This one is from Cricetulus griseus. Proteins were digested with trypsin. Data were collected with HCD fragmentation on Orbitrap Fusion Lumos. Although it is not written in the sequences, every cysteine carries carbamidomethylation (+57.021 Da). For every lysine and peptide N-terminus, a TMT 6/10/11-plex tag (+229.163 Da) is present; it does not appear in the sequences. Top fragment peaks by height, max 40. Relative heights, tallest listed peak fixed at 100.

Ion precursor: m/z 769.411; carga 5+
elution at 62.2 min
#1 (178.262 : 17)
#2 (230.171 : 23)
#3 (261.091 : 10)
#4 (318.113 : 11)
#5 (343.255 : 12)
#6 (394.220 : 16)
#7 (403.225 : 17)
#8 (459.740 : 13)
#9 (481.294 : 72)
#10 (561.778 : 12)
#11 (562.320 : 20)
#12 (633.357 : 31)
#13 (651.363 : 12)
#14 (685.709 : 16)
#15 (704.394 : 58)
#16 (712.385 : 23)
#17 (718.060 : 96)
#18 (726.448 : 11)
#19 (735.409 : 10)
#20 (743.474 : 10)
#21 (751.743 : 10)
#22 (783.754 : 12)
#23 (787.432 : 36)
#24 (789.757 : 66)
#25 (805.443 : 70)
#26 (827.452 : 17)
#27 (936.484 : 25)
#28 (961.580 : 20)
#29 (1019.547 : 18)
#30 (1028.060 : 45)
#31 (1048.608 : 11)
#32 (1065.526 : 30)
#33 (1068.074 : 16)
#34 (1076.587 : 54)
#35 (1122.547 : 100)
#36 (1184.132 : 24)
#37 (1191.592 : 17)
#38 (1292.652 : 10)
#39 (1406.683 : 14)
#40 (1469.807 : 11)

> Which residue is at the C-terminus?
Arginine, written R.

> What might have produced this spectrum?
1) FGQAATMEGIGAIGGTPPAFNRPAPGADFAPNKR (near certain, 99%)

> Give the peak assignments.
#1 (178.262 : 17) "?"
#2 (230.171 : 23) "intact tag"
#3 (261.091 : 10) "internal ME"
#4 (318.113 : 11) "internal MEG"
#5 (343.255 : 12) "?"
#6 (394.220 : 16) "?"
#7 (403.225 : 17) "?"
#8 (459.740 : 13) "?"
#9 (481.294 : 72) "y6^2+"
#10 (561.778 : 12) "?"
#11 (562.320 : 20) "b3"
#12 (633.357 : 31) "b4"
#13 (651.363 : 12) "y10^2+"
#14 (685.709 : 16) "y17^3+"
#15 (704.394 : 58) "b5"
#16 (712.385 : 23) "?"
#17 (718.060 : 96) "y18^3+"
#18 (726.448 : 11) "y4-17"
#19 (735.409 : 10) "y12^2+"
#20 (743.474 : 10) "y4"
#21 (751.743 : 10) "y19^3+"
#22 (783.754 : 12) "?"
#23 (787.432 : 36) "b6-18"
#24 (789.757 : 66) "y21^3+"
#25 (805.443 : 70) "b6"
#26 (827.452 : 17) "y22^3+"
#27 (936.484 : 25) "b7"
#28 (961.580 : 20) "y6"
#29 (1019.547 : 18) "y17-17^2+"
#30 (1028.060 : 45) "y17^2+"
#31 (1048.608 : 11) "?"
#32 (1065.526 : 30) "b8"
#33 (1068.074 : 16) "y18-17^2+"
#34 (1076.587 : 54) "?"
#35 (1122.547 : 100) "b9"
#36 (1184.132 : 24) "y21^2+"
#37 (1191.592 : 17) "?"
#38 (1292.652 : 10) "b11"
#39 (1406.683 : 14) "?"
#40 (1469.807 : 11) "y12"